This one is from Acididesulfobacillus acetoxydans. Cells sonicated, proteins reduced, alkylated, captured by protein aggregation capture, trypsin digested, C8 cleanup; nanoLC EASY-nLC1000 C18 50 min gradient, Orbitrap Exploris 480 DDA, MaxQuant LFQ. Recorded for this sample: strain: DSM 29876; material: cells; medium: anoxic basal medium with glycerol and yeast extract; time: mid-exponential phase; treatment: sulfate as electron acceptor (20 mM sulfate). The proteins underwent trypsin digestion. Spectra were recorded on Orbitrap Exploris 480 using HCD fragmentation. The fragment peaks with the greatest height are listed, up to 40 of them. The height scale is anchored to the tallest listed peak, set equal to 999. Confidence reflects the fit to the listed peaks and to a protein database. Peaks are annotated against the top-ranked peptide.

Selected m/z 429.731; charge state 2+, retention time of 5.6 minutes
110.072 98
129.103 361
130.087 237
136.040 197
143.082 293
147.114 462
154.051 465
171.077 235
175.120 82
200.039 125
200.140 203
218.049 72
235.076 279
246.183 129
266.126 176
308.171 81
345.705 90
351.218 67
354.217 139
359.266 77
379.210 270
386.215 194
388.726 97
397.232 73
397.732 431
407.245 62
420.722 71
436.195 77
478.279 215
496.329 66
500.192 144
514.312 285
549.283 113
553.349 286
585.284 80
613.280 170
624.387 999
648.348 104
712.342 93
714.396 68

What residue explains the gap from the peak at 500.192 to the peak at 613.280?
For a gap of 113.088, the match is leucine or isoleucine (L/I), with residue mass 113.084.

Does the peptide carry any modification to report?
Yes, as follows: oxidation on M2.

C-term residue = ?
Lysine (K)

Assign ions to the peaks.
147.114 y1 +K, 246.183 y2 +V, 359.266 y3 +L, 496.329 y4 +H, 553.349 y5 +G, 624.387 y6 +A, 386.215 y7^2+ +M(+15.99), 235.076 b2 +SM(+15.99), 500.192 b5 +AGH, 613.280 b6 +L, 712.342 b7 +V, 129.103 y1-H2O, 130.087 y1-NH3, 354.217 y7-CH4SO^2+, 171.077 b2-CH4SO, 436.195 b5-CH4SO, 549.283 b6-CH4SO, 648.348 b7-CH4SO, 585.284 a6, 397.732 parent-CH4SO^2+, 420.722 parent-H2O^2+, 266.126 int. AGH, 308.171 int. GHL, 379.210 int. AGHL, 407.245 int. GHLV, 110.072 imm. H

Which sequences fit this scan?
1. SM(+15.99)AGHLVK (very strong, 99%)

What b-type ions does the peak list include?
b2, b5, b6 and b7.